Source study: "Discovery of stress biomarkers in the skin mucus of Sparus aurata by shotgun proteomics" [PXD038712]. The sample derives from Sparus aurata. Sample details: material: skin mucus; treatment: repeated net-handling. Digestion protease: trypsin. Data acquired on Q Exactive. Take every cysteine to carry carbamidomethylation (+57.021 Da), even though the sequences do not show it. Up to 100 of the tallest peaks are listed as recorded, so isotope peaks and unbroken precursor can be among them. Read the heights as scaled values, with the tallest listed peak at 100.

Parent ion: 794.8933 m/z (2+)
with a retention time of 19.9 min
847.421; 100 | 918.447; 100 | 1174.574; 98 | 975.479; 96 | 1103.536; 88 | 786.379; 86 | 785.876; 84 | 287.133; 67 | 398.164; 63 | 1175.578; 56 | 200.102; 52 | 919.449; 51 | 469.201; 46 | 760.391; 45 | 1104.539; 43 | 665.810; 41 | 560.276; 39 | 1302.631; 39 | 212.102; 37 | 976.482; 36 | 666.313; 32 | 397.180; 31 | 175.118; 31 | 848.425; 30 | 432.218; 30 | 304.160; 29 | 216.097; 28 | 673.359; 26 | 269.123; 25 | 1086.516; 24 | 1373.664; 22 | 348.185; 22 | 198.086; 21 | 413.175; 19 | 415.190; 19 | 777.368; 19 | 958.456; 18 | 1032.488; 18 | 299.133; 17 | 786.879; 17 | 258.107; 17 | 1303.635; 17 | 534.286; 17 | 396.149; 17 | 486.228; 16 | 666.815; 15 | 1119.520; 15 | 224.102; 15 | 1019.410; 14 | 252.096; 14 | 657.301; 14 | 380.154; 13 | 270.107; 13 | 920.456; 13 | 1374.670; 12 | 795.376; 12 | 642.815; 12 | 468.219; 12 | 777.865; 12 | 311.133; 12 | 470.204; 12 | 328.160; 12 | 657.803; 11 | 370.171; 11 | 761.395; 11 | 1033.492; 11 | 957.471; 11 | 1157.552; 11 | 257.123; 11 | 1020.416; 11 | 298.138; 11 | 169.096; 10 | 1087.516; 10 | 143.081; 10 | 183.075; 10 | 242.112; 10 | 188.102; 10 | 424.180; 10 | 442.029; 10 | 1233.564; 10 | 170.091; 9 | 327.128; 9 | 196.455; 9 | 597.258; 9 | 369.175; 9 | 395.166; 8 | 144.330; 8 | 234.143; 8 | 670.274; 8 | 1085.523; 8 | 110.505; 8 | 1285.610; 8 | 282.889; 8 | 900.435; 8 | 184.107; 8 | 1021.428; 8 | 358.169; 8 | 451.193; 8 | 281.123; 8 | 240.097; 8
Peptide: QSAQAQQSSLQQER, very likely, 90%
Theoretical neutral mass: 1587.7601 Da; Precursor mass error: +7.5 ppm; Bonds covered: 12 of 13; Species: Sparus aurata; Measured neutral mass: 1587.772 Da
Annotation: 175.118: y1 | 188.102: a2 | 198.086: b2-18 | 200.102: internal AQ | 216.097: b2 | 257.123: internal QQ | 269.123: b3-18 | 270.107: b3-17 | 287.133: b3 | 304.160: y2 | 328.160: internal QAQ | 358.169: internal SAQA | 397.180: b4-18 | 398.164: b4-17 | 415.190: b4 | 432.218: y3 | 468.219: b5-18 | 469.201: b5-17 | 470.204: b5-17 isotope | 486.228: b5 | 560.276: y4 | 597.258: b6-17 | 642.815: y11-18(2+) | 673.359: y5 | 760.391: y6 | 761.395: y6 isotope | 785.876: p-18(2+) | 786.379: p-18(2+) isotope | 786.879: p-18(2+) 2nd isotope | 847.421: y7 | 848.425: y7 isotope | 957.471: y8-18 | 958.456: y8-17 | 975.479: y8 | 976.482: y8 isotope | 1085.523: y9-18 | 1086.516: y9-17 | 1087.516: y9-17 isotope | 1103.536: y9 | 1104.539: y9 isotope | 1157.552: b11 | 1174.574: y10 | 1175.578: y10 isotope | 1285.610: b12 | 1302.631: y11 | 1303.635: y11 isotope | 1373.664: y12 | 1374.670: y12 isotope
Likely interfering peptide: AADPNSNPSAESVNSK (2+), giving 143.081: b2 | 234.143: y2 | 258.107: b3 | 348.185: y3 | 534.286: y5 | 670.274: b7 | 918.447: y9 | 1032.488: y10 | 1119.520: y11 | 1233.564: y12